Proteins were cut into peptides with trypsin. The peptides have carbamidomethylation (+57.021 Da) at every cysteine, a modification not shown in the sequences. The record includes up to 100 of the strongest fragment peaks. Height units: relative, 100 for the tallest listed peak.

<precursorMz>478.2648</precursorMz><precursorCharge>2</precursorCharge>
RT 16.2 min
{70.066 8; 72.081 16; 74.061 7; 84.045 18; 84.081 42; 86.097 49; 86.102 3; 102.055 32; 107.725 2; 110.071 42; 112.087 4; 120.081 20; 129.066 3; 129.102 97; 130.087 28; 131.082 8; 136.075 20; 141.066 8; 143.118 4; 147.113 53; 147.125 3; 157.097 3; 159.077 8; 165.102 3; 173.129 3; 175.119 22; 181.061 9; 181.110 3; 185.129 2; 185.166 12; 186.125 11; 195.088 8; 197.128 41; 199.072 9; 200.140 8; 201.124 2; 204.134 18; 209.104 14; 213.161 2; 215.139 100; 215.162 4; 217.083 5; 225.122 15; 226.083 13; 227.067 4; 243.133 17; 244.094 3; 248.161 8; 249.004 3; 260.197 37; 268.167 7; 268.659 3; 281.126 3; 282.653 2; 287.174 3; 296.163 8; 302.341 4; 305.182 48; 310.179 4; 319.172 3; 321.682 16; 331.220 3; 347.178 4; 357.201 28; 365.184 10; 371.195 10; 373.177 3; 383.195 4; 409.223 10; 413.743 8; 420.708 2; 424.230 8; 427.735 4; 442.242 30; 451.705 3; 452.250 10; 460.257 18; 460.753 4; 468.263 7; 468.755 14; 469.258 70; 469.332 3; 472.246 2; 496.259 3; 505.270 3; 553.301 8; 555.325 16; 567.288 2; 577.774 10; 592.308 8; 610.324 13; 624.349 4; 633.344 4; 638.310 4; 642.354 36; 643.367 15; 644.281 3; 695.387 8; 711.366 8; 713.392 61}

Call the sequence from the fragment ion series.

Precursor (2+) at m/z 478.2648: neutral mass 954.515 Da.

The y series is read from the C-terminus and starts from water plus a proton (19.018):
y1 147.113: +128.095 = K
y2 248.161: +101.048 = T
y3 305.182: +57.021 = G
y4 442.242: +137.060 = H
y5 555.325: +113.083 = L/I
y6 642.354: +87.029 = S
y7 713.392: +71.038 = A
Intact peptide (MH+) less the final y ion: 242.13 = a gap that may be E + L/I, or K + N (this step gives no order)

Putting the steps together: [242.13 Da]ASLHGTK. This is not a full sequence. Leu and Ile weigh the same, so both are written L.

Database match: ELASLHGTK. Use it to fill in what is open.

242.13 = EL (calculated 242.127)
The whole peptide comes to 954.513 Da, against 954.515 measured.

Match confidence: high, 99%
Peak labels:
m/z 147.113: y1 +K
m/z 248.161: y2 +T
m/z 305.182: y3 +G
m/z 442.242: y4 +H
m/z 555.325: y5 +L
m/z 642.354: y6 +S
m/z 321.682: y6 2+
m/z 713.392: y7 +A
m/z 357.201: y7 2+
m/z 413.743: y8 2+ +L
m/z 243.133: b2 +EL
m/z 129.102: y1-H2O
m/z 130.087: y1-NH3
m/z 287.174: y3-H2O
m/z 424.230: y4-H2O
m/z 624.349: y6-H2O
m/z 695.387: y7-H2O
m/z 225.122: b2-H2O
m/z 296.163: b3-H2O
m/z 383.195: b4-H2O
m/z 102.055: a1
m/z 215.139: a2
m/z 469.258: parent-H2O 2+
m/z 131.082: int. AS-CO
m/z 141.066: int. AS-H2O
m/z 159.077: int. AS
m/z 173.129: int. SL-CO
m/z 185.129: int. LA
m/z 195.088: int. HG
m/z 201.124: int. SL
m/z 74.061: Imm-T
m/z 84.045: Imm-E-H2O
m/z 84.081: Imm-K-NH3
m/z 86.097: Imm-L/I
m/z 110.071: Imm-H